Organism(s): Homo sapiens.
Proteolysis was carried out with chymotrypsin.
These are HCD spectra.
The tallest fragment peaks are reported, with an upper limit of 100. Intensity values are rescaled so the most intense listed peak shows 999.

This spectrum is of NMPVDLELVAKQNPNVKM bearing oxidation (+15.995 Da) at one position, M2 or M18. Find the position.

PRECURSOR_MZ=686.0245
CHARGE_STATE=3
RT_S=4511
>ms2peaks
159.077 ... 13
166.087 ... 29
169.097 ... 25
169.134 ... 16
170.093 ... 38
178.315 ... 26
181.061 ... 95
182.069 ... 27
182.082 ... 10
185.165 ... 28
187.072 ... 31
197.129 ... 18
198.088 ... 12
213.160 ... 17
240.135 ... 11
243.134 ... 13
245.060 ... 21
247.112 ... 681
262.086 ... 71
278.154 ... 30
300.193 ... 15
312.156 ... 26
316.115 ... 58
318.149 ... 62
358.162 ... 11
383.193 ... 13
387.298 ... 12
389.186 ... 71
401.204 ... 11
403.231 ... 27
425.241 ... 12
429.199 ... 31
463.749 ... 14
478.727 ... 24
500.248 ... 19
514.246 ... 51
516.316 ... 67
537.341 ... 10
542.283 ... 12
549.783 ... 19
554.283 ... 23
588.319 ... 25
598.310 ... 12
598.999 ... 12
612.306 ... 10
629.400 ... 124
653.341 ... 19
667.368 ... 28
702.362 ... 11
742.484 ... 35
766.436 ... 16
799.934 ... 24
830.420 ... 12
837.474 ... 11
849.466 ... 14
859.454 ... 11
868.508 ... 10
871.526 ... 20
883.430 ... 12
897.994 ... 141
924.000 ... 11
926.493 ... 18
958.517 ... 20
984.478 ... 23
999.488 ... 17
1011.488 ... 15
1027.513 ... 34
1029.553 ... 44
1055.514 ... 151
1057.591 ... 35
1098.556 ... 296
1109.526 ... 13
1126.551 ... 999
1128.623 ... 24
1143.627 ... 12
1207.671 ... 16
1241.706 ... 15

The modification lies on M2, hence NM(ox)PVDLELVAKQNPNVKM. Judged by b2 at 262.086, y16 2+ at 897.994 and b10 at 1098.556, the fit is to M2 and not to M18.

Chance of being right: 99%
Peak annotations:
198.088 → b2-CH4SO
245.060 → b2-NH3
262.086 → b2
278.154 → y2
588.319 → y5
598.999 → y16 3+
702.362 → y6
799.934 → y14 2+
830.420 → y7
849.466 → y15 2+
897.994 → y16 2+
958.517 → y8
1027.513 → b9
1029.553 → y9
1098.556 → b10
1128.623 → y10
1241.706 → y11